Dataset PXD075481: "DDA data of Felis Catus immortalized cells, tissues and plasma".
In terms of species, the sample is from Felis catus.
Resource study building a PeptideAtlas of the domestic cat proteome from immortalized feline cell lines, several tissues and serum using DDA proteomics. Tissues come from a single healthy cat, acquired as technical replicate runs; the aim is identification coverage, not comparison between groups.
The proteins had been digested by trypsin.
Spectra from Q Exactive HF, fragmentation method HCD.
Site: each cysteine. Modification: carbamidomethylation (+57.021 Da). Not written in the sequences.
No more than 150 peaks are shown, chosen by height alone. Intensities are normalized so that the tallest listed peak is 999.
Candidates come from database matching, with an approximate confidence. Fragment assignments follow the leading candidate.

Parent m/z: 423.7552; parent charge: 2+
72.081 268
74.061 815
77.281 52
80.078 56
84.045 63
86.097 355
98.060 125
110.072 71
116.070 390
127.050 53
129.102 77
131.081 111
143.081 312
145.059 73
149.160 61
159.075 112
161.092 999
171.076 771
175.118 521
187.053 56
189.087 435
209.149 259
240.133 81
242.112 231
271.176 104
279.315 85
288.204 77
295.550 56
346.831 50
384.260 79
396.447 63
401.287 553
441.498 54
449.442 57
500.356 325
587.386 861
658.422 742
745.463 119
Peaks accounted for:
mz,ion
175.118,y1 +R
288.204,y2 +L
401.287,y3 +I
500.356,y4 +V
587.386,y5 +S
658.422,y6 +A
745.463,y7 +S
189.087,b2 +TS
271.176,y2-NH3
384.260,y3-NH3
171.076,b2-H2O
242.112,b3-H2O
74.061,a1
161.092,a2
131.081,internal SA-CO
159.075,internal SA
72.081,V immonium
86.097,L/I immonium
Matches: {"TSASVILR": "99%"}
Modified residues: none | Monoisotopic mass: 845.4971 Da | Precursor mass error: -1.4 ppm | Residues the ladder does not order: none